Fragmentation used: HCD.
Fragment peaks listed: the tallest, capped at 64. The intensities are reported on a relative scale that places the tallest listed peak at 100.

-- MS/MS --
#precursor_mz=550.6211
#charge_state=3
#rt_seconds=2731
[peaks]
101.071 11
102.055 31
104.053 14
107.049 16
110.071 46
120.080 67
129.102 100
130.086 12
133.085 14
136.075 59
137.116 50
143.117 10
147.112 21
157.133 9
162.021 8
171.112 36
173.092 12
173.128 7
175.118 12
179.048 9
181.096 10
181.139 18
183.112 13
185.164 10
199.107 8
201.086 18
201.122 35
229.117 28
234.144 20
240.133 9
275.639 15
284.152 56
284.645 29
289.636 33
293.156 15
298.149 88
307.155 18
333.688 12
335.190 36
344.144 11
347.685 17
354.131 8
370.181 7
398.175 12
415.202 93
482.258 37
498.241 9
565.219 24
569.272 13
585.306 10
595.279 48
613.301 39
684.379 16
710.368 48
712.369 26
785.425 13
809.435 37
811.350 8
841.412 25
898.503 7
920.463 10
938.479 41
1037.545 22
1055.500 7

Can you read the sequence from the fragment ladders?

The precursor is at m/z 550.6211, its charge is 3+, and its neutral mass is 1648.841 Da.

y ladder from the C-terminus, baseline water + proton = 19.018:
y1 147.112: +128.094 = K
y2 234.144: +87.032 = S
y3 335.190: +101.046 = T
y4 482.258: +147.068 = F
y6 710.368: +228.110 = maybe D + L/I, or E + V, or M + P; order not shown
y7 809.435: +99.067 = V
y8 938.479: +129.044 = E
y9 1037.545: +99.066 = V
Between the last y ion and the whole peptide (MH+): 612.30 = residues left unassigned

b series, reading in from the N-terminus, initial value a proton (1.007):
b ion 415.202: +414.195 = residues left unassigned
b ion 613.301: +198.099 = maybe P + T; order not shown
b ion 712.369: +99.068 = V
b ion 841.412: +129.043 = E
b ion 1055.500: +214.088 = maybe D + V; order not shown

Between the cleavages of b 1055.500 and y 710.368, by the precursor mass: 115.01 = D
Between the cleavages of b 1055.500 and y 482.258, by the precursor mass: 113.10 = L/I

Together the steps give (414.195 Da)(198.099 Da)VEVDLFTSK, with each open stretch written as its mass. L = Leu or Ile.

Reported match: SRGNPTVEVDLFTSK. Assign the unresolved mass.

The gap of 414.195 is SRGN, calculated 414.198.
The gap of 198.099 is PT, calculated 198.100.
Total: 1648.842 Da calculated, 1648.841 Da from the precursor.

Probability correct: 0.99
Annotation: imm(E) at 102.06; imm(F) at 120.08; y1-18 at 129.10; y1-17 at 130.09; y1 at 147.11; int. PT-28 at 171.11; int. TV-28 at 173.13; int. PT-18 at 181.10; int. TV-18 at 183.11; int. PT at 199.11; int. TV at 201.12; int. VE at 229.12; y2 at 234.14; b6-18^2 at 298.15; b6^2 at 307.16; y3 at 335.19; int. EVD at 344.14; b7-18^2 at 347.69; b4-17 at 398.18; b4 at 415.20; y4 at 482.26; a6 at 585.31; b6 at 613.30; a7 at 684.38; y6 at 710.37; b7 at 712.37; y7 at 809.44; b8 at 841.41; y8-18 at 920.46; y8 at 938.48; y9 at 1037.55; b10 at 1055.50